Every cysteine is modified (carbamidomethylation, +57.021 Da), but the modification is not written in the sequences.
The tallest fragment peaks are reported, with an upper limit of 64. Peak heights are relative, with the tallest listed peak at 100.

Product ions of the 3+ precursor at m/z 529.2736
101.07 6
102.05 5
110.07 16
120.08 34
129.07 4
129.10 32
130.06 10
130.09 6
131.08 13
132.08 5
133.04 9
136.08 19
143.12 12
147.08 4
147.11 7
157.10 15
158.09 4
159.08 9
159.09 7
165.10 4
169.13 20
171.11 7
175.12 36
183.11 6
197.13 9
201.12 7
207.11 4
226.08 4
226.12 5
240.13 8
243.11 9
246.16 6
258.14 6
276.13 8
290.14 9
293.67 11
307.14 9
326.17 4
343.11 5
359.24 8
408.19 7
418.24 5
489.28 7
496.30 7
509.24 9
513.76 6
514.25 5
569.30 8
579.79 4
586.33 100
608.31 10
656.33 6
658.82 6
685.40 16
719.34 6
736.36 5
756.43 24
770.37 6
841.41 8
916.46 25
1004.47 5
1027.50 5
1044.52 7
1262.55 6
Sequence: VGLSANQCAVPAKDR [99%]
Theoretical neutral mass: 1584.8042 Da
Matched intensity: 64%
Bonds covered: 12 of 14
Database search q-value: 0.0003
From protein: Trefoil factor 3 (TFF3, Q07654)
Location: 25-39
Taxon: Homo sapiens
Specificity: one end was not made by the enzyme
Order taken from the database: V1-G2, S4-A5
Peak annotations:
175.12 y1
290.14 y2
418.24 y3
489.28 y4
586.33 y5
293.67 y5++
685.40 y6
756.43 y7
916.46 y8
1044.52 y9
579.79 y10++
658.82 y12++
157.10 b2
158.09 y1-NH3
569.30 y5-NH3
1027.50 y9-NH3
513.76 y9-H2O++
514.25 y9-NH3++
129.10 a2
131.08 int SA-CO
143.12 int GL-CO
159.08 int SA
169.13 int VP-CO
171.11 int GL
183.11 int LS-H2O
197.13 int VP
201.12 int LS
240.13 int GLS-H2O
243.11 int NQ
258.14 int GLS
101.07 Imm-Q
133.04 Imm-C(cam)

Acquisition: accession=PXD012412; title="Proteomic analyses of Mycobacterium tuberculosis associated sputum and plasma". Species listed for the study: Mycobacterium tuberculosis and Homo sapiens. Sample details: extract: FASP tryptic digest. enzyme=trypsin. Precursors were fragmented using HCD; instrument: Q Exactive.